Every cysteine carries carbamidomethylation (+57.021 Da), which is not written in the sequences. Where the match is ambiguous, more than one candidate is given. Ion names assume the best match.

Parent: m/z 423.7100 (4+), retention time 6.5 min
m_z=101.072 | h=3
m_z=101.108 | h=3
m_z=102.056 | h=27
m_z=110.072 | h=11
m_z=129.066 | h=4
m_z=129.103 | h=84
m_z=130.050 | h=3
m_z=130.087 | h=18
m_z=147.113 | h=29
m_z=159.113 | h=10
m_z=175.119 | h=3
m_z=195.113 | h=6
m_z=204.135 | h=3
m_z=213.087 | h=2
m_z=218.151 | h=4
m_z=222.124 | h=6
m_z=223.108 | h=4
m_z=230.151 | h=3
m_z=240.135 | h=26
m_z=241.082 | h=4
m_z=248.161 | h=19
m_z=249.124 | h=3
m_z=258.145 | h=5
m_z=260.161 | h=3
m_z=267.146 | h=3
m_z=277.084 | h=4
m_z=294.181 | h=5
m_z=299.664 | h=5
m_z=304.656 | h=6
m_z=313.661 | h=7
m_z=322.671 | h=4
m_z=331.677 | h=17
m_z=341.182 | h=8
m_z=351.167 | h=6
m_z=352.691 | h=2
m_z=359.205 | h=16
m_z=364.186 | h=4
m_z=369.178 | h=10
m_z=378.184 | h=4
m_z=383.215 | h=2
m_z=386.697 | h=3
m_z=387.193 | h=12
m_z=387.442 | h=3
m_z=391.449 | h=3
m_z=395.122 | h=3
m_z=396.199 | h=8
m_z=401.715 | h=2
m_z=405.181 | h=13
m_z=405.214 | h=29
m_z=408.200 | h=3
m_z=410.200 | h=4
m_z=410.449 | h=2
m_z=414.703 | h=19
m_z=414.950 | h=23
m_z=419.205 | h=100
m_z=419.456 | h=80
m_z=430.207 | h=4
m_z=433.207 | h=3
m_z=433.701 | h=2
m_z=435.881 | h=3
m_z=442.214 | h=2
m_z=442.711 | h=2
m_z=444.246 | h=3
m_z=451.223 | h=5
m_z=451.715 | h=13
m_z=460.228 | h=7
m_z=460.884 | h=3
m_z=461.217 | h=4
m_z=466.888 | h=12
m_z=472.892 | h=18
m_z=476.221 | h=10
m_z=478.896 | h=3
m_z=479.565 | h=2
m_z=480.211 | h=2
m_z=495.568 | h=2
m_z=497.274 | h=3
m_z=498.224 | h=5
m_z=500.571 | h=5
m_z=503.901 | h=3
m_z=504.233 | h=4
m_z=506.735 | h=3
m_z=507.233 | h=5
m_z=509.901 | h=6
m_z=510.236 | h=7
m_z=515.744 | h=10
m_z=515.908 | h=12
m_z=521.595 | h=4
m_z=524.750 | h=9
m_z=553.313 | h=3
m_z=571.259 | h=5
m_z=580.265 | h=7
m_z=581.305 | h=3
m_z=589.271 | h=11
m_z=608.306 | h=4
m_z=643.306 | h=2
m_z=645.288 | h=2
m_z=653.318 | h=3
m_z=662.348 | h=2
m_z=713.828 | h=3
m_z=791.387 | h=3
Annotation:
  147.11 y1 +K
  248.16 y2 +T
  662.35 y5 +ERE
  331.68 y5 2+
  791.39 y6 +E
  396.20 y6 2+
  460.23 y7 2+ +Q
  524.75 y8 2+ +E
  589.27 y9 2+ +E
  653.32 y10 2+ +K
  435.88 y10 3+
  478.90 y11 3+ +E
  521.60 y12 3+ +K
  391.45 y12 4+
  258.15 b2 +EK
  515.74 b8 2+
  580.27 b9 2+ +E
  515.91 b12 3+ +RET
  129.10 y1-H2O
  130.09 y1-NH3
  451.72 y7-NH3 2+
  240.14 b2-H2O
  369.18 b3-H2O
  497.27 b4-H2O
  313.66 b5-H2O 2+
  378.18 b6-H2O 2+
  442.21 b7-H2O 2+
  506.74 b8-H2O 2+
  571.26 b9-H2O 2+
  713.83 b11-H2O 2+
  102.06 a1
  230.15 a2
  419.21 prec-H2O 4+
  419.46 prec-NH3 4+
  101.07 imm Q
  101.11 imm K
Peptide call: EKEKEEQEERETK
Est. probability: 0.99
Elemental formula: C68H114N20O30 | Calculated mass: 1690.8010 Da | Share of listed intensity explained: 60% | Observed mass: 1690.811 Da

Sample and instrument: Biological source: Homo sapiens. Sample details: material: blood plasma; clinical group: obesity; extract: undepleted plasma digest. enzyme=trypsin. Fragmentation used: HCD.